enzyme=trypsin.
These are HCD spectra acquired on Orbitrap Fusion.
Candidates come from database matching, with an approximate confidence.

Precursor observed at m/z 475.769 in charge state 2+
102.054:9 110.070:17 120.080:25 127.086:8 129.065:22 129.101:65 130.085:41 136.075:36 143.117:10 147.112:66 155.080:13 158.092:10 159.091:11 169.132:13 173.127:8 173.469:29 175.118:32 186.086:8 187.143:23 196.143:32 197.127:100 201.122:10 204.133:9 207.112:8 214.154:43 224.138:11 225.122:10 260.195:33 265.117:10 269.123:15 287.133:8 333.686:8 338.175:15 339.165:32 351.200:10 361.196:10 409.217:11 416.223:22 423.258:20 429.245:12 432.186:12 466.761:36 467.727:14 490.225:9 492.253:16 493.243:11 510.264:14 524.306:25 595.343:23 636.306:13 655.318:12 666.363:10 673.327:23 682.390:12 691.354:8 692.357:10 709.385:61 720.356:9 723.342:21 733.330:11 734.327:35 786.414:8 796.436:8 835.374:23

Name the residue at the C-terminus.
Lysine (K)

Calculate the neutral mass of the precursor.
The m/z less the proton mass (1.00728), all multiplied by 2, is 949.523 Da.

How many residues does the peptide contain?
Residue count: 8.

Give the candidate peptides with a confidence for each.
#1 QINATYLK [0.99]

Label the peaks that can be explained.
y1	147.112
y2	260.195
y3	423.258
y4	524.306
y5	595.343
y6	709.385
y1-H2O	129.101
y1-NH3	130.085
y6-NH3	692.357
b2-H2O	224.138
b2-NH3	225.122
b3-NH3	339.165
b4-H2O	409.217
b5-H2O	510.264
b6-H2O	673.327
b7-H2O	786.414
a2	214.154
p-H2O^2	466.761
int NAT-H2O	269.123
int NAT	287.133
immonium Y	136.075